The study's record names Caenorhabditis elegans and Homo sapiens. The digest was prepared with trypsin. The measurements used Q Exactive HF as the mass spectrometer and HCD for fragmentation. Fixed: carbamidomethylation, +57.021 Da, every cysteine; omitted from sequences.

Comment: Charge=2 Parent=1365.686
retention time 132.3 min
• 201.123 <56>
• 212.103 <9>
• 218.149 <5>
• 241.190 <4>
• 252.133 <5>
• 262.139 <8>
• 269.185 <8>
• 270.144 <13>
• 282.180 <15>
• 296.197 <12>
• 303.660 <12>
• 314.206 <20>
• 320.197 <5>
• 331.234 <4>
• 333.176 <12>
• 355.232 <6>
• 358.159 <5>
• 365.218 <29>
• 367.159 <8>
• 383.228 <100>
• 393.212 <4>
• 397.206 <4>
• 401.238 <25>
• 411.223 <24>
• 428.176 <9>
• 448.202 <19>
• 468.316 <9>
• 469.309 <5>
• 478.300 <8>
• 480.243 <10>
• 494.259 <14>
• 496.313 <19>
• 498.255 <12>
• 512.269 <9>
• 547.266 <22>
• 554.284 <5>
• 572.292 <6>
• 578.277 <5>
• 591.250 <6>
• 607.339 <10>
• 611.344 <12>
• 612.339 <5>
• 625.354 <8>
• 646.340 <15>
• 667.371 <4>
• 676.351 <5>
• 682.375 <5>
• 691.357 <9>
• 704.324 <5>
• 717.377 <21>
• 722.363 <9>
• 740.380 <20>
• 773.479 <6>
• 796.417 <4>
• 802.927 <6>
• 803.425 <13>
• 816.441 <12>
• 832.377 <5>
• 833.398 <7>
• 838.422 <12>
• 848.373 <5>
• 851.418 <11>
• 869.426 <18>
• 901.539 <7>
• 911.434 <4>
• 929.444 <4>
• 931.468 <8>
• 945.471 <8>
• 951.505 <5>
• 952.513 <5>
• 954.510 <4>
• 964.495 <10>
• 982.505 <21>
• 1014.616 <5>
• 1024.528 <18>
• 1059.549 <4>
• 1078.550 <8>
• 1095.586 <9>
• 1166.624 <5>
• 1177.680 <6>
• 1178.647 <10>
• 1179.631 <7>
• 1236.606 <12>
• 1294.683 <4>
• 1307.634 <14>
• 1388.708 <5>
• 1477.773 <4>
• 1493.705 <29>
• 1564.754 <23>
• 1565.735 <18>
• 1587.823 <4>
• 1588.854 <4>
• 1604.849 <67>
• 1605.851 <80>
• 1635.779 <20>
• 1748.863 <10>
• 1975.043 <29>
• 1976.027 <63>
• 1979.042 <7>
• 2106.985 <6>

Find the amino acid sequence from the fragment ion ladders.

The precursor is at m/z 1365.686, its charge is 2+, and its neutral mass is 2729.357 Da.

y series | from C-terminus | start H2O + H+ (19.018):
y2 262.139: +243.121 = tentatively D + K, or R + S, order unknown
y3 333.176: +71.037 = A
y4 448.202: +115.026 = D
y5 547.266: +99.064 = V
y6 646.340: +99.074 = V
y7 717.377: +71.037 = A
y8 816.441: +99.064 = V
y9 931.468: +115.027 = D
y? 1236.606: +305.138 = a stretch of undetermined residues
y? 1307.634: +71.028 = A
y? 1493.705: +186.071 = tentatively W, or A + D, or E + G, order unknown
y? 1564.754: +71.049 = A
y? 1635.779: +71.025 = A
y? 1748.863: +113.084 = L/I
What is left from the last y ion to MH+: 981.50 = a stretch of undetermined residues

Reading the b ions from the N-terminus, with a proton (1.007) as the start:
b? 282.180: +281.173 = a stretch of undetermined residues
b? 411.223: +129.043 = E
b? 512.269: +101.046 = T
b? 625.354: +113.085 = L/I
b? 740.380: +115.026 = D
b? 869.426: +129.046 = E
b? 982.505: +113.079 = L/I
b? 1095.586: +113.081 = L/I
b? 1166.624: +71.038 = A
b? 1294.683: +128.059 = tentatively Q, or A + G, order unknown

The complement of y 1493.705 lies 57.02 from b 1294.683: G
The complement of y 1307.634 lies 129.05 from b 1294.683: E

What the steps support is [gap 281.173]ETLDELLAAGEA[gap 305.138]DVAVVDA[gap 243.121]; they leave the rest open. Any L could be I.

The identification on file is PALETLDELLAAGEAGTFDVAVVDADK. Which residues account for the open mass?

Gap 281.173 -> PAL (281.174)
Gap 305.138 -> GTF (305.138)
Gap 243.121 -> DK (243.122)
Total: 2729.365 Da calculated, 2729.357 Da from the precursor.

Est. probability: 0.99
Interpreted peaks:
* 262.139 = y2
* 333.176 = y3
* 448.202 = y4
* 547.266 = y5
* 646.340 = y6
* 717.377 = y7
* 816.441 = y8
* 931.468 = y9
* 1236.606 = y12
* 1307.634 = y13
* 1493.705 = y15
* 1564.754 = y16
* 1635.779 = y17
* 1748.863 = y18
* 282.180 = b3
* 411.223 = b4
* 512.269 = b5
* 625.354 = b6
* 740.380 = b7
* 869.426 = b8
* 982.505 = b9
* 1095.586 = b10
* 1166.624 = b11
* 1294.683 = b13
* 393.212 = b4-H2O
* 494.259 = b5-H2O
* 607.339 = b6-H2O
* 722.363 = b7-H2O
* 851.418 = b8-H2O
* 964.495 = b9-H2O
* 383.228 = a4
* 954.510 = a9
* 358.159 = int(LDE)